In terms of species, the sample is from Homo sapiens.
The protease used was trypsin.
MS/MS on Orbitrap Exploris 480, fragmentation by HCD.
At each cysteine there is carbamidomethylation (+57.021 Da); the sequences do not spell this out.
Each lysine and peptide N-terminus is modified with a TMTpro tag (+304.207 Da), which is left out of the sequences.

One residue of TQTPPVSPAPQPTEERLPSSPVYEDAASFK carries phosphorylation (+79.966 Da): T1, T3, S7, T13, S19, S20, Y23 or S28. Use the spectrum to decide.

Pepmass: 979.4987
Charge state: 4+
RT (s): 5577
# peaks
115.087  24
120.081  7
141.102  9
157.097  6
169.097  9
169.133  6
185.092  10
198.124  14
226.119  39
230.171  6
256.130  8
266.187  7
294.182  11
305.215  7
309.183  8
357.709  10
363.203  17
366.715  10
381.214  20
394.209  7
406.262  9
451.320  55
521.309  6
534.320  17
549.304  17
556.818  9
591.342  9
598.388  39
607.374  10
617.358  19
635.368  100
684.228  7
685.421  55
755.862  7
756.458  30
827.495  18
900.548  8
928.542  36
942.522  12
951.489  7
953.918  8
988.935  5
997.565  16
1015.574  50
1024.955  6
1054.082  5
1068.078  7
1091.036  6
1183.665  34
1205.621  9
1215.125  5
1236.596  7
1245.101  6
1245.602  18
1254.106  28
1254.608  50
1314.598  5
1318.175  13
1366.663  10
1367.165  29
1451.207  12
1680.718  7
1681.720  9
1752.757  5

The assignment to Y23 agrees with y10++ at 755.862 and y8 at 1314.598, while the assignment to S20 does not. Looking at y10++ at 755.862 and y8 at 1314.598, the match is with Y23, not with S19. y3 at 685.421, y4 at 756.458 and y5 at 827.495 can be explained by Y23 but not by S28. The position is Y23, as in TQTPPVSPAPQPTEERLPSSPVY(ph)EDAASFK.

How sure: high
Fragment ions:
mz,ion
635.37,b3
451.32,y1
685.42,y3
1254.61,y19++ isotope
1015.57,b7
226.12,int. PQ
598.39,y2
928.54,b6
1183.67,b9
756.46,y4
1367.17,y21++ isotope
1254.11,y19++
381.21,int. PPVS
617.36,b3-H2O
1245.60,y19-NH3++
827.50,y5
549.30,int. PPVSPA
534.32,b2
997.57,b7-H2O
198.12,int. PQ-CO
942.52,y6
294.18,int. PPV
1366.66,y21++
607.37,a3
185.09,int. SP
169.10,int. PA
406.26,b1
141.10,int. PA-CO
900.55,a6
256.13,int. SPA
684.23,int. PVY(ph)ED
120.08,F immonium
394.21,int. PAPQ
305.22,cleaved tag
755.86,y10++
1245.10,y19-H2O++
157.10,int. SP-CO
1314.60,y8